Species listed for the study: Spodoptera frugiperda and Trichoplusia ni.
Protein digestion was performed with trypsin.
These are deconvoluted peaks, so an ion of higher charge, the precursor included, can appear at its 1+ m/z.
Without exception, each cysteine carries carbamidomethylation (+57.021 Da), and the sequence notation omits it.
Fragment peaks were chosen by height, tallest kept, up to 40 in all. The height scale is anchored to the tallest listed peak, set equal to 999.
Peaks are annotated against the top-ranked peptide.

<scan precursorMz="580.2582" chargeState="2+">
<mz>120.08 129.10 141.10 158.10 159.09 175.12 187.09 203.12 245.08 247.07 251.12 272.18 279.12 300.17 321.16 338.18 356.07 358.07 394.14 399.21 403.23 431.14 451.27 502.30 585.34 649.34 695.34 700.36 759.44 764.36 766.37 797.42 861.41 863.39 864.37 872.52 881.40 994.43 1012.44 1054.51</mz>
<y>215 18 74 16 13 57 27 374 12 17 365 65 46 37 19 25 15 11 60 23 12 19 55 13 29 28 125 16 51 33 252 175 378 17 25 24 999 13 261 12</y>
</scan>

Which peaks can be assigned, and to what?
y1 = 175.12, y2 = 338.18, y3 = 451.27, y5 = 695.34, y6 = 766.37, y7 = 881.40, y8 = 1012.44, b2 = 279.12, b3 = 394.14, y2-NH3 = 321.16, y7-H2O = 863.39, y7-NH3 = 864.37, y8-H2O = 994.43, a2 = 251.12, internal DE = 245.08, internal MD = 247.07, internal DADE = 431.14, imm(F) = 120.08

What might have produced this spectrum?
FMDADELYR (very high, 99%)

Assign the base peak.
m/z 881.40 corresponds to y7, i.e. the last 7 residues (DADELYR), charge 1+.

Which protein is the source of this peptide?
RING-type E3 ubiquitin transferase (SFRICE_000945, A0A2H1WY04, Spodoptera frugiperda), residues 208 to 216; number of other genes with the same peptide: 2.

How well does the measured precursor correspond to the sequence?
theoretical_mz=580.2581; error=+0.2 ppm.